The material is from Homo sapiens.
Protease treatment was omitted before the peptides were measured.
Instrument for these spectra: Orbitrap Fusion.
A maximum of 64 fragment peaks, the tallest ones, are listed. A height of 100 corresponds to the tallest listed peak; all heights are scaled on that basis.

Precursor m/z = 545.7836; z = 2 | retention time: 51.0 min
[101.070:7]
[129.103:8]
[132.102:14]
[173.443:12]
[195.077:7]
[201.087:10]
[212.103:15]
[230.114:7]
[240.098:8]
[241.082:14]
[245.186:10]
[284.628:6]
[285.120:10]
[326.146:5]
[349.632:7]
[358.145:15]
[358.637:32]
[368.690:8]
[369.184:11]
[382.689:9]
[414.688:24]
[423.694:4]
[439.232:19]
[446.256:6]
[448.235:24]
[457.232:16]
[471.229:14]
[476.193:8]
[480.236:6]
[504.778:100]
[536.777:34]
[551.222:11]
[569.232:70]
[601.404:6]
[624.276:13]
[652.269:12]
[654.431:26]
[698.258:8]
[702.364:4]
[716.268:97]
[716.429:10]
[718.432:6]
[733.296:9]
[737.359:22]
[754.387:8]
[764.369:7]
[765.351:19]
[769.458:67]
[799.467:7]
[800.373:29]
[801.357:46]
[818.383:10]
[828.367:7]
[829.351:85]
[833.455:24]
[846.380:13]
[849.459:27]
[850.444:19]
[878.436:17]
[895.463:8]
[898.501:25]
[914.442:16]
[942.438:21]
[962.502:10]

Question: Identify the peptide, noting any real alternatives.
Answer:
  QEDGRM(ox)LLI [confident]

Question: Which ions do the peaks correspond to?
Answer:
101.070: a1
132.102: y1
230.114: a2
240.098: b2-H2O
241.082: b2-NH3
245.186: y2
284.628: b5-H2O++
285.120: b5-NH3++
358.145: b6-H2O++
358.637: b6-NH3++
414.688: b7-H2O++
423.694: b7++
471.229: b8-H2O++
476.193: int. DGRM(ox)
480.236: b8++
536.777: p-H2O++
569.232: b5-NH3
654.431: y6-CH4SO
716.268: b6-NH3
718.432: y6
733.296: b6
769.458: y7-CH4SO
818.383: a7
828.367: b7-H2O
829.351: b7-NH3
833.455: y7
846.380: b7
895.463: b8-CH4SO
898.501: y8-CH4SO
942.438: b8-NH3
962.502: y8

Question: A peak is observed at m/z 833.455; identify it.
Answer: The annotation at m/z 833.455 is y7, which stands for the last 7 residues (DGRMLLI), charge 1+.

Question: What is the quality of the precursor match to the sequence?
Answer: Theoretical m/z 545.7817; mass error +3.5 ppm.